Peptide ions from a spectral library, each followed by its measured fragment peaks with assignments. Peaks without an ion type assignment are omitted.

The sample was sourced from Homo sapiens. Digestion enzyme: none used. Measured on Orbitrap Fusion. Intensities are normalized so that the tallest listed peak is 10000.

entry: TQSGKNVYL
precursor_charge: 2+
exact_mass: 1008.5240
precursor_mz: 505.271
masses: [84.044,84.080,86.096,101.071,132.102,136.075,230.114,295.165,387.199,616.307,693.391,715.373,780.425,850.443,878.437]
heights: [912,2379,10000,473,1281,4638,3562,1790,793,669,516,3905,6611,2274,5736]
ann: ["Q-NH3 immonium","K-NH3 immonium","L/I immonium","Q immonium","y_1+","Y immonium","b_2+","y_2+","int(SGKN)","b_6+","y_6+","b_7+","y_7+","a_8+","b_8+"]
Confidence in the match: very strong